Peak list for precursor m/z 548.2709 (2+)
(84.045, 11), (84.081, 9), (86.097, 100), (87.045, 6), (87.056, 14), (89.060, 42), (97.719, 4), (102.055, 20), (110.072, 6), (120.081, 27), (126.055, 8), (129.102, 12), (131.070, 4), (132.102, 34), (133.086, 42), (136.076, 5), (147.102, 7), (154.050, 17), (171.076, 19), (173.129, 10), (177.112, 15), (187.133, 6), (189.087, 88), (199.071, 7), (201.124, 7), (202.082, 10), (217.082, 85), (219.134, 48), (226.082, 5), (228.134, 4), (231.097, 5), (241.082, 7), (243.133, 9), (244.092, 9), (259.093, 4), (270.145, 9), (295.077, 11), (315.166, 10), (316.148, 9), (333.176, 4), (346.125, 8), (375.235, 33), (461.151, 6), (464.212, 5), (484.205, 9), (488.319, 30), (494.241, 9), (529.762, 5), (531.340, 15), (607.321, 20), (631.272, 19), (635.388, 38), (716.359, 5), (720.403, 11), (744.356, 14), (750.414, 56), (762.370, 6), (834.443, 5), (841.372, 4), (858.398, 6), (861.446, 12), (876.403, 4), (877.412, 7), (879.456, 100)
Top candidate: SEEDFIRSL
ID confidence: very high, 99%
Other possibilities: none in contention
Elemental formula: C47H74N12O18; Calculated mass: 1094.5244 Da; Matched intensity: 62%; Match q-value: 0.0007; From protein: 1-phosphatidylinositol 3-phosphate 5-kinase (PIKFYVE, Q9Y2I7); Protein's organism: Homo sapiens; Measured neutral mass: 1094.527 Da; Stretches of unproven order: S1-E2
Peaks accounted for:
(84.045, 11) [Imm-E-H2O], (84.081, 9) [none], (86.097, 100) [Imm-L/I], (87.045, 6) [none], (87.056, 14) [none], (89.060, 42) [none], (97.719, 4) [none], (102.055, 20) [Imm-E], (110.072, 6) [none], (120.081, 27) [Imm-F], (126.055, 8) [none], (129.102, 12) [none], (131.070, 4) [none], (132.102, 34) [y_1+], (133.086, 42) [none], (136.076, 5) [none], (147.102, 7) [none], (154.050, 17) [none], (171.076, 19) [none], (173.129, 10) [none], (177.112, 15) [none], (187.133, 6) [none], (189.087, 88) [a_2+], (199.071, 7) [b_2-H2O+], (201.124, 7) [y_2-H2O+], (202.082, 10) [none], (217.082, 85) [b_2+], (219.134, 48) [y_2+], (226.082, 5) [none], (228.134, 4) [none], (231.097, 5) [internal EE-CO], (241.082, 7) [internal EE-H2O], (243.133, 9) [none], (244.092, 9) [none], (259.093, 4) [internal EE], (270.145, 9) [none], (295.077, 11) [none], (315.166, 10) [none], (316.148, 9) [none], (333.176, 4) [none], (346.125, 8) [b_3+], (375.235, 33) [y_3+], (461.151, 6) [b_4+], (464.212, 5) [none], (484.205, 9) [none], (488.319, 30) [y_4+], (494.241, 9) [none], (529.762, 5) [none], (531.340, 15) [none], (607.321, 20) [none], (631.272, 19) [none], (635.388, 38) [y_5+], (716.359, 5) [none], (720.403, 11) [none], (744.356, 14) [none], (750.414, 56) [y_6+], (762.370, 6) [none], (834.443, 5) [none], (841.372, 4) [none], (858.398, 6) [none], (861.446, 12) [y_7-H2O+], (876.403, 4) [none], (877.412, 7) [b_7+], (879.456, 100) [y_7+]

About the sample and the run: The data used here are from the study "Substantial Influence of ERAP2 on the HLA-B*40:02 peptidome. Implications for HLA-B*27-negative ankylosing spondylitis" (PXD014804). The sample under study is from Homo sapiens. Recorded for this sample: strain: HMy2.C1R transfected with HLA-B*40:02; material: B lymphoblastoid cells; extract: HLA class I-bound peptides (W6/32 immunoaffinity, acid elution). The peptides were not produced by a protease digestion step. The peptide ions were fragmented by HCD; the mass spectrometer was Q Exactive.